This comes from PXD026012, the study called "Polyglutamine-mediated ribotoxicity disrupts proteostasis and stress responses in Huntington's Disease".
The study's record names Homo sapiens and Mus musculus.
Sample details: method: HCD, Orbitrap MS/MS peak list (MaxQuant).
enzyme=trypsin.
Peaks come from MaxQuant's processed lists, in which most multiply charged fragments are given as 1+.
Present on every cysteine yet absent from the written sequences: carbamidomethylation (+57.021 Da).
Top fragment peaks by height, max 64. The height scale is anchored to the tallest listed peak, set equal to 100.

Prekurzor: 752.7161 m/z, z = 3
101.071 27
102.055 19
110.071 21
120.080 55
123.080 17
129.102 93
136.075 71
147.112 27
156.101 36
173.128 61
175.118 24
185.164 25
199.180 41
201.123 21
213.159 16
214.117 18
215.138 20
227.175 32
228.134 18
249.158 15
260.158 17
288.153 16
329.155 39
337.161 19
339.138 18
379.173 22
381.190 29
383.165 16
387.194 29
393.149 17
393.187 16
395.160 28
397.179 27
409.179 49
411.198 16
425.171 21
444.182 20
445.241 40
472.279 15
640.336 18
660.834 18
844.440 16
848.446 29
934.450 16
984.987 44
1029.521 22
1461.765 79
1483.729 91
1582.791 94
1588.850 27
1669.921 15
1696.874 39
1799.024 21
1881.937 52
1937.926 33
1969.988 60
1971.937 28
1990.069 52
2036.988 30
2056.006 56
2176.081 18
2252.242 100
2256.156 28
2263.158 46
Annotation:
* 175.118 = y(1) +R
* 472.279 = y(4) +SPL
* 660.834 = y(11) 2+
* 1483.729 = y(12) +Y
* 1582.791 = y(13) +V
* 848.446 = y(14) 2+ +I
* 1881.937 = y(16) +GE
* 984.987 = y(17) 2+ +S
* 2056.006 = y(18) +S
* 288.153 = b(2) +K[Lactyl]S
* 228.134 = y(4)-NH3 2+
* 329.155 = b(6)-NH3 2+
* 173.128 = a(1)
* 260.158 = a(2)
* 101.071 = immonium Q
* 102.055 = immonium E
* 120.080 = immonium F
* 136.075 = immonium Y
Candidate: K[Lactyl]SSGEIVYCGQVFEKSPLR
Confidence: 0.75
Alternative assignments: another sequence or form, probability 0.25